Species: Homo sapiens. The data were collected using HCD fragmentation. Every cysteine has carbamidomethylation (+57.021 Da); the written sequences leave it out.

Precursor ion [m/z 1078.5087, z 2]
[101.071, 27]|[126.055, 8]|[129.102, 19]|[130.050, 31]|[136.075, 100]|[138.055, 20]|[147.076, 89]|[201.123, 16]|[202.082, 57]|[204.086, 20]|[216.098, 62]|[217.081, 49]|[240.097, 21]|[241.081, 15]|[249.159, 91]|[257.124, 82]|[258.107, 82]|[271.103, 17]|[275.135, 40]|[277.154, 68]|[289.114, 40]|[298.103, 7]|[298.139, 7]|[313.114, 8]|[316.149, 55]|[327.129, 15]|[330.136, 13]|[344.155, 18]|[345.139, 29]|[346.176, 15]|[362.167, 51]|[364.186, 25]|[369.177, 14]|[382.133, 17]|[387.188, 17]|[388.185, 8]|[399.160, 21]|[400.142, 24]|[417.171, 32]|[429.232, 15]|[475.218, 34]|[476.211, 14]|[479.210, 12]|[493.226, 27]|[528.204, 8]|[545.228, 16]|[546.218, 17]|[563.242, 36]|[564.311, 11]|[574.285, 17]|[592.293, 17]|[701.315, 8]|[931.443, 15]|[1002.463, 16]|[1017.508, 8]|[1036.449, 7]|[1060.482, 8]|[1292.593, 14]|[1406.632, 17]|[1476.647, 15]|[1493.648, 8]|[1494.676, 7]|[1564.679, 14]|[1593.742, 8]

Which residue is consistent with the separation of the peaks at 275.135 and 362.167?
Peak-to-peak difference 87.032; matches serine (S), residue mass 87.032.

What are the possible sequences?
YLSEVASGDNKQTTVSNSQQ
Match confidence: 0.99

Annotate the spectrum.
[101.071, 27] immonium Q|[126.055, 8] ?|[129.102, 19] ?|[130.050, 31] y1-NH3|[136.075, 100] immonium Y|[138.055, 20] ?|[147.076, 89] y1|[201.123, 16] internal LS|[202.082, 57] internal SN|[204.086, 20] ?|[216.098, 62] internal SQ|[217.081, 49] internal SE|[240.097, 21] ?|[241.081, 15] ?|[249.159, 91] a2|[257.124, 82] y2-H2O|[258.107, 82] y2-NH3|[271.103, 17] internal SNS-H2O|[275.135, 40] y2|[277.154, 68] b2|[289.114, 40] internal SNS|[298.103, 7] ?|[298.139, 7] internal SEV-H2O|[313.114, 8] ?|[316.149, 55] internal SEV|[327.129, 15] ?|[330.136, 13] ?|[344.155, 18] y3-H2O|[345.139, 29] y3-NH3|[346.176, 15] b3-H2O|[362.167, 51] y3|[364.186, 25] b3|[369.177, 14] ?|[382.133, 17] ?|[387.188, 17] internal SEVA|[388.185, 8] ?|[399.160, 21] ?|[400.142, 24] ?|[417.171, 32] internal SNSQ|[429.232, 15] internal LSEV|[475.218, 34] b4-H2O|[476.211, 14] y4|[479.210, 12] ?|[493.226, 27] b4|[528.204, 8] ?|[545.228, 16] y5-H2O|[546.218, 17] y5-NH3|[563.242, 36] y5|[564.311, 11] ?|[574.285, 17] b5-H2O|[592.293, 17] b5|[701.315, 8] ?|[931.443, 15] y18-H2O 2+|[1002.463, 16] ?|[1017.508, 8] ?|[1036.449, 7] b10|[1060.482, 8] ?|[1292.593, 14] b12|[1406.632, 17] y13|[1476.647, 15] y14-NH3|[1493.648, 8] ?|[1494.676, 7] ?|[1564.679, 14] ?|[1593.742, 8] ?

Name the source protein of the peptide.
14-3-3 protein beta/alpha (YWHAB, P31946), residues 130 to 149.